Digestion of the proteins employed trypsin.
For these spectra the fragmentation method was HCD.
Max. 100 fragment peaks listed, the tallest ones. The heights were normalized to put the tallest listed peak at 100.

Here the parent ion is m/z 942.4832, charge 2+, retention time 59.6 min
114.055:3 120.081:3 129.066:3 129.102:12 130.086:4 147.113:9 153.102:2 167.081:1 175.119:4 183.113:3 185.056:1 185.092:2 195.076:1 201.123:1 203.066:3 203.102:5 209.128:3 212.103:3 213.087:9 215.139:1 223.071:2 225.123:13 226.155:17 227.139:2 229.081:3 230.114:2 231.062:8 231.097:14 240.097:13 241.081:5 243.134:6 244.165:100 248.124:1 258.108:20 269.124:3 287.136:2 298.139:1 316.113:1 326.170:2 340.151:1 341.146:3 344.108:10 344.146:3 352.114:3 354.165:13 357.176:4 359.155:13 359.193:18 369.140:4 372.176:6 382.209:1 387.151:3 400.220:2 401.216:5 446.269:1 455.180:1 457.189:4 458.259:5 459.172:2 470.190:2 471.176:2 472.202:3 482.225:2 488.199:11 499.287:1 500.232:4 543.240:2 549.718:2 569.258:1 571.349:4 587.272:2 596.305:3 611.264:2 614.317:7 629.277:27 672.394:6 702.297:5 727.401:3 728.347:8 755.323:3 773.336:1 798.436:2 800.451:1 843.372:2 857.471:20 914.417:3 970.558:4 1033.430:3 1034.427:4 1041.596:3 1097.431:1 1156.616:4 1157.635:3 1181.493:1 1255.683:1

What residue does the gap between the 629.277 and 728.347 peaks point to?
The gap amounts to 99.070; the matching residue is valine (V) at residue mass 99.068.

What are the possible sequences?
(ac)-VTEQEVDAIGQTLVDPK
Estimated confidence: 99%
Other contenders: none

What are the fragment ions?
y1-18 (129.102); y1-17 (130.086); y1 (147.113); internal DP-28 (185.092); internal TE-28 (203.102); internal QT-18 (212.103); internal DP (213.087); a2 (215.139); b2-18 (225.123); y2-18 (226.155); y2-17 (227.139); internal QT (230.114); internal TE (231.097); internal EQ-18 (240.097); b2 (243.134); y2 (244.165); internal EQ (258.108); internal GQT-18 (269.124); internal GQT (287.136); internal TEQ-18 (341.146); internal EVD (344.146); b3-18 (354.165); internal QEV (357.176); internal TEQ (359.155); y3 (359.193); internal EQE-18 (369.140); b3 (372.176); internal EQE (387.151); internal IGQT (400.220); y4 (458.259); internal QEVD (472.202); b4-18 (482.225); internal TEQE (488.199); b4 (500.232); y5 (571.349); b5-18 (611.264); b5 (629.277); y6 (672.394); b6 (728.347); y7 (800.451); b7 (843.372); y8 (857.471); b8 (914.417); y9 (970.558); y10 (1041.596); y11 (1156.616); y12 (1255.683)

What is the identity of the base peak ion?
m/z 244.165 is due to y2, that is, the last 2 residues (PK), charge 1+.

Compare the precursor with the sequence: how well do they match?
m/z (calc) = 942.4835; error = -0.3 ppm.

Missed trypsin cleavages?
Zero.